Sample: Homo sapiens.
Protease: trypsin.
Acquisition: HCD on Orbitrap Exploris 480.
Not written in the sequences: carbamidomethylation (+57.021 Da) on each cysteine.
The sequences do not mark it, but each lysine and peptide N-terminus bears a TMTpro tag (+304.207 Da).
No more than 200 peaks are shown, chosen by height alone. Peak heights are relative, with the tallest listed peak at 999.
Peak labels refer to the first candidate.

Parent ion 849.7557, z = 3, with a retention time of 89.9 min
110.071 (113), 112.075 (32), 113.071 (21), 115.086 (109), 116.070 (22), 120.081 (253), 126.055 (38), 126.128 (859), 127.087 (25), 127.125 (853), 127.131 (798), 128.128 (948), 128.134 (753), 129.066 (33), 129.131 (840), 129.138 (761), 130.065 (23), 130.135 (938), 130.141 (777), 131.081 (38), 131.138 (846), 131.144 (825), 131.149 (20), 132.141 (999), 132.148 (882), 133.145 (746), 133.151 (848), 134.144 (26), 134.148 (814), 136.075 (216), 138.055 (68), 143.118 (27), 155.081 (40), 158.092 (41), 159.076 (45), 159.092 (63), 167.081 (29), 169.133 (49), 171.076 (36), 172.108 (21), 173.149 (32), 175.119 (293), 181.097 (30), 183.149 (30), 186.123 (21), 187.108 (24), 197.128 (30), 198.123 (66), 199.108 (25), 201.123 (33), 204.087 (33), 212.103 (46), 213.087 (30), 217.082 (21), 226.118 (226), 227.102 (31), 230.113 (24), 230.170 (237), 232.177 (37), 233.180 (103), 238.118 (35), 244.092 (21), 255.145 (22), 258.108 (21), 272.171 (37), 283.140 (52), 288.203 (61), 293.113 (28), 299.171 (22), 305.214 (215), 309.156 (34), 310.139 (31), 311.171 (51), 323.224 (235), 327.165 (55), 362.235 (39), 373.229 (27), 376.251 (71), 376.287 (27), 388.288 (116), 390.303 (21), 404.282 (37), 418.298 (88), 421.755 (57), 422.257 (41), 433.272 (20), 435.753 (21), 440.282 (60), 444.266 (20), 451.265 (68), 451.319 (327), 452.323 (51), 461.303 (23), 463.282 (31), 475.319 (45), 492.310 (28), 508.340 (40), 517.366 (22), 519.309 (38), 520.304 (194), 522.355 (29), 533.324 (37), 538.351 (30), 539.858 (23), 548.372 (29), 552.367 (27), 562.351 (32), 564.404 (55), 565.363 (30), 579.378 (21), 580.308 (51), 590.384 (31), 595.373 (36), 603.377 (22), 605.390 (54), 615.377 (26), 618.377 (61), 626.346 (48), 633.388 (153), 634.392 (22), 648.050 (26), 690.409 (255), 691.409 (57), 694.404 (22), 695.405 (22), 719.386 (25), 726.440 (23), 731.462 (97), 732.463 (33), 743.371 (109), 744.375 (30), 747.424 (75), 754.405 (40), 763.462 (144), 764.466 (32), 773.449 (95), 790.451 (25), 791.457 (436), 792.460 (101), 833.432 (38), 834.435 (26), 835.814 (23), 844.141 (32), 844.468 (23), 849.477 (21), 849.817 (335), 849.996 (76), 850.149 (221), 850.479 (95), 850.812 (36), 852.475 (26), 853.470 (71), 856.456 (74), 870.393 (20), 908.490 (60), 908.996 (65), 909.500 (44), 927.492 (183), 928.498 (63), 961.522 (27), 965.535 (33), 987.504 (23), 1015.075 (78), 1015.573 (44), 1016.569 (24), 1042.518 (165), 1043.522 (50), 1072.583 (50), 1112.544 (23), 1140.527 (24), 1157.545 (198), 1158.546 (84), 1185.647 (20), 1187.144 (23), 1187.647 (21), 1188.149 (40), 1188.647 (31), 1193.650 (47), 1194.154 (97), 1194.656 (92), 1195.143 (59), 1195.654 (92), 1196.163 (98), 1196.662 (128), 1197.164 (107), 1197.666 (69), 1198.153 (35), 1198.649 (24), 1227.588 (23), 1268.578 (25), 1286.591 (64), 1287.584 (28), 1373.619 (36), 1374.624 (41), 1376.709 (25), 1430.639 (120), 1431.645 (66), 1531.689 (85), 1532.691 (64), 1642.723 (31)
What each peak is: [(175.119, "y1+ +R"), (288.203, "y2+ +L"), (451.265, "y3+ +Y"), (580.308, "y4+ +E"), (743.371, "y5+ +Y"), (856.456, "y6+ +L"), (927.492, "y7+ +A"), (1042.518, "y8+ +D"), (1157.545, "y9+ +N[Deamidated]"), (1286.591, "y10+ +E"), (1373.619, "y11+ +S"), (1430.639, "y12+ +G"), (1531.689, "y13+ +T"), (362.235, "b1+ +G"), (520.304, "b3+ +GT"), (633.388, "b4+ +L"), (690.409, "b5+ +G"), (791.457, "b6+ +T"), (158.092, "y1-NH3+"), (1140.527, "y9-NH3+"), (1268.578, "y10-H2O+"), (1642.723, "y14-NH3+"), (870.393, "y15-NH3++"), (615.377, "b4-H2O+"), (773.449, "b6-H2O+"), (492.310, "a3+"), (605.390, "a4+"), (763.462, "a6+"), (309.156, "int TPQ-H2O"), (327.165, "int TPQ"), (136.075, "immonium Y"), (305.214, "whole tag"), (126.128, "tag reporter"), (127.125, "tag reporter"), (127.131, "tag reporter"), (128.128, "tag reporter"), (128.134, "tag reporter"), (129.131, "tag reporter"), (129.138, "tag reporter"), (130.135, "tag reporter"), (130.141, "tag reporter"), (131.138, "tag reporter"), (131.144, "tag reporter"), (131.149, "tag reporter"), (132.141, "tag reporter"), (132.148, "tag reporter"), (133.145, "tag reporter"), (133.151, "tag reporter"), (134.144, "tag reporter"), (134.148, "tag reporter"), (634.392, "b4+ M+1"), (691.409, "b5+ M+1"), (744.375, "y5+ M+1"), (764.466, "a6+ M+1"), (792.460, "b6+ M+1"), (928.498, "y7+ M+1"), (1043.522, "y8+ M+1"), (1158.546, "y9+ M+1"), (1287.584, "y10+ M+1"), (1374.624, "y11+ M+1"), (1431.645, "y12+ M+1"), (1532.691, "y13+ M+1")]
Suggested sequence: GGTLGTPQTGSEN[Deamidated]DALYEYLR
Confidence in the match: 99%
Other contenders: none close
PTMs: deamidation on N13
Theoretical neutral mass: 2546.2461 Da
Intensity explained: 71%
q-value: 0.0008
Protein's organism: Homo sapiens
Neutral mass: 2546.245 Da